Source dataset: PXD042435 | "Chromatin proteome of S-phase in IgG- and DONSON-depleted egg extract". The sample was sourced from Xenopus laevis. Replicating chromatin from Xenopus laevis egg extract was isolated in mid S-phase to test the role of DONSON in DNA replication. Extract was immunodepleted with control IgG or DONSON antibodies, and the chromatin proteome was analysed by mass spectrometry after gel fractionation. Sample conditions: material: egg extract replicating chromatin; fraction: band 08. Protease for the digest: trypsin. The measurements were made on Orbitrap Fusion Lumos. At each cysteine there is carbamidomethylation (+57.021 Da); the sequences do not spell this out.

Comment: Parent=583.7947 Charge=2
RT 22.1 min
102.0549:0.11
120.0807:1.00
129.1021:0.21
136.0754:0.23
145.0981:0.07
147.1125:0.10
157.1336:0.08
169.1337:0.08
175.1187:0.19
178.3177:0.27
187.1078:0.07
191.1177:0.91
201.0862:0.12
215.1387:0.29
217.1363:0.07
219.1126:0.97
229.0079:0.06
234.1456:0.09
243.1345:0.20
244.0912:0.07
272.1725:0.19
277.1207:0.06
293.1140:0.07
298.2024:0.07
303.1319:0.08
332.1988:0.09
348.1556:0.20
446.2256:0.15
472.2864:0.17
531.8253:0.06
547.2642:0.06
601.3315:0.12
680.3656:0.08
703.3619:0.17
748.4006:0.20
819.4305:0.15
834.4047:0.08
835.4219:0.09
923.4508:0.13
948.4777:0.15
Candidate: FAEAFESIPR 99%
Modifications: none | Elemental formula: C54H79N13O16 | Calculated monoisotopic mass: 1165.5768 Da | Bond coverage: 7 of 9 | Precursor neutral mass: 1165.575 Da | Residues whose order the peaks leave open: F1-A2, S7-I8
Marked peaks: 102.05 [imm E], 120.08 [imm F], 175.12 [y1], 191.12 [a2], 201.09 [int(AE)], 219.11 [b2], 272.17 [y2], 277.12 [int(FE)], 348.16 [b3], 472.29 [y4], 601.33 [y5], 748.40 [y6], 819.43 [y7], 948.48 [y8]